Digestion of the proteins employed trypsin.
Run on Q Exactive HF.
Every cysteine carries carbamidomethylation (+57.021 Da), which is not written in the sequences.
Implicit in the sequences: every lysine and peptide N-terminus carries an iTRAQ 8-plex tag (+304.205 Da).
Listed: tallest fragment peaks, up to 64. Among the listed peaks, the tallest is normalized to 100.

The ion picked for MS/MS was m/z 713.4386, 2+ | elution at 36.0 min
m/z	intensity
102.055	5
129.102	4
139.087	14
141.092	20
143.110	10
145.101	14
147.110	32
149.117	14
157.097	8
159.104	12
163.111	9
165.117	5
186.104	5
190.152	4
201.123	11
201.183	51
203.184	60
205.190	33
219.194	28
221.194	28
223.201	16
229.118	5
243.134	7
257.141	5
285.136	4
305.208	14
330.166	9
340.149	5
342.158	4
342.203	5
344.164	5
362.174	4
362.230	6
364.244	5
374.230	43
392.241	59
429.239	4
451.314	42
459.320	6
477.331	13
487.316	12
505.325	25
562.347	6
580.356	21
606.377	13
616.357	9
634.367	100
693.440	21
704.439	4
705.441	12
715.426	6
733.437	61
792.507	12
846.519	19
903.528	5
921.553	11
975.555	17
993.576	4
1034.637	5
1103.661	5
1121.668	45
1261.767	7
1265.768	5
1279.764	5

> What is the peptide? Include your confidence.
#1 SIEVIEK (99%)

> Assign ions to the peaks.
102.055,E immonium
201.123,internal-EV-CO
229.118,internal-EV
243.134,internal-IE
305.208,whole tag
364.244,a1
392.241,b1
451.314,y1
477.331,a2
487.316,b2-H2O
505.325,b2
562.347,y2-H2O
580.356,y2
606.377,a3
616.357,b3-H2O
634.367,b3
693.440,y3
704.439,precursor-H2O(2+)
705.441,a4
715.426,b4-H2O
733.437,b4
792.507,y4
846.519,b5
903.528,y5-H2O
921.553,y5
975.555,b6
1034.637,y6

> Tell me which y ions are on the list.
y1, y2, y3, y4, y5 and y6.

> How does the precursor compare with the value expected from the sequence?
A theoretical m/z of 713.4423 puts the error at -5.2 ppm.

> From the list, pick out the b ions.
b1, b2, b3, b4, b5 and b6.

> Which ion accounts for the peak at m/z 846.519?
The identity of the m/z 846.519 peak is b5: the first 5 residues (SIEVI), charge 1+.